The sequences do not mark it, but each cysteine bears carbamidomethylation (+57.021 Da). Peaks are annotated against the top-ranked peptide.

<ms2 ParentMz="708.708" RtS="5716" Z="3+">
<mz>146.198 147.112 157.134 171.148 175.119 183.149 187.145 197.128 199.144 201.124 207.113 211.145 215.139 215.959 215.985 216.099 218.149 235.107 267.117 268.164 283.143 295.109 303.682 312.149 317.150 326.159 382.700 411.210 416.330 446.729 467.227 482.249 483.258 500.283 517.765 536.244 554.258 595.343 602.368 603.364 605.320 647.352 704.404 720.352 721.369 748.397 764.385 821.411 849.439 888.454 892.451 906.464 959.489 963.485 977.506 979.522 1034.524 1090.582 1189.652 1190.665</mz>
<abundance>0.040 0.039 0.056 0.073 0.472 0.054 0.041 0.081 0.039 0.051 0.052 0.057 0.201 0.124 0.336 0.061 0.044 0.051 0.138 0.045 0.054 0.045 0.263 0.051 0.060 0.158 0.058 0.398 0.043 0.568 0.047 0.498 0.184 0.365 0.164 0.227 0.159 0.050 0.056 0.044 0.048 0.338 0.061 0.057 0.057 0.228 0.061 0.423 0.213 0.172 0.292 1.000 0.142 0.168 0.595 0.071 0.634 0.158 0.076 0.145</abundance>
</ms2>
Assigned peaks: y1 175.119, y4 500.283, y5 647.352, y6 748.397, y7 849.439, y8 906.464, y9 977.506, y10 1090.582, b4 467.227, b5 554.258, b6++ 326.159, b7 764.385, b7++ 382.700, b8 821.411, b8++ 411.210, b9 892.451, b9++ 446.729, b10 963.485, b10++ 482.249, b11 1034.524, b11++ 517.765, y4-NH3 483.258, y8-H2O 888.454, y9-H2O 959.489, b5-H2O 536.244, b6-H2O++ 317.150, internal PL-CO 183.149, internal LS 201.124, internal PL 211.145, internal PLG 268.164
Proposed peptide: HTDLSPLGAAALAGTTFPIDR
Reliability: 99%
Modified residues: none
Molecular formula: C94H150N26O30
Matched intensity: 76%
Backbone bonds with an ion: 15 of 20
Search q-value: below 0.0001
Source protein: Argininosuccinate lyase (argH, Q8DVX5)
Residues: 193-213
Species: Streptococcus mutans
Order not shown by the fragments: H1-L4, P18-D20

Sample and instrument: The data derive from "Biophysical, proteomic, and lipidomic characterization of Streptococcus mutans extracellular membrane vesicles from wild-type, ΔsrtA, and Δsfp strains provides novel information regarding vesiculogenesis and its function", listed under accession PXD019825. The biological source of the sample is Streptococcus mutans serotype C. Digestion of the proteins employed trypsin. Instrument: Q Exactive HF.